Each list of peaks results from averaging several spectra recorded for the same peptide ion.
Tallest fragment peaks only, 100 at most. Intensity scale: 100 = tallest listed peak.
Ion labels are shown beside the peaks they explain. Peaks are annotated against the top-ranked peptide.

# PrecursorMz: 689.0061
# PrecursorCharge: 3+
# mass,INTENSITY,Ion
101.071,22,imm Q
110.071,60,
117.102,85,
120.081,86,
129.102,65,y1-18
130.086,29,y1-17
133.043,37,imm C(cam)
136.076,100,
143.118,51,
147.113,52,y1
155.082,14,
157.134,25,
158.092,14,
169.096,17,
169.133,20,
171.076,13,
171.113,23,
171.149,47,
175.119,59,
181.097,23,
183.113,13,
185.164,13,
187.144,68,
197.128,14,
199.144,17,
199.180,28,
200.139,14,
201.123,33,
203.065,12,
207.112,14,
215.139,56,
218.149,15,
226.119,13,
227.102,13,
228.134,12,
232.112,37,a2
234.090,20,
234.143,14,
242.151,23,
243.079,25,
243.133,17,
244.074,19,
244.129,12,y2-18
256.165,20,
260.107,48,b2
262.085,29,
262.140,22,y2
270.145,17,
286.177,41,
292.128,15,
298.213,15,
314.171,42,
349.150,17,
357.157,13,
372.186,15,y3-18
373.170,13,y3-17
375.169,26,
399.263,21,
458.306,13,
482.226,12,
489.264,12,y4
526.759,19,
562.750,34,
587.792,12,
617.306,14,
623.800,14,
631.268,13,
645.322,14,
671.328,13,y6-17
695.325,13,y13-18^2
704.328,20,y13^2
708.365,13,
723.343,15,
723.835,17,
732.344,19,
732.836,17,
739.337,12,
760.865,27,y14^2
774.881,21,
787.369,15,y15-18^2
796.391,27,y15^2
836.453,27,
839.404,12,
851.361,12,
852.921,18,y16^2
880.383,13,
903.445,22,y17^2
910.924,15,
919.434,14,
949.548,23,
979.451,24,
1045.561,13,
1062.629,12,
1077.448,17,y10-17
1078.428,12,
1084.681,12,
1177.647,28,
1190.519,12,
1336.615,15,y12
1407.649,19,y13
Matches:
#1 VC(cam)TLALALEDVGPQAVQDK and a potassium ion in place of a proton (+37.956 Da), position not fixed by the fragments (99%)

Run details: Sample organism: Escherichia coli. Ions fragmented via HCD.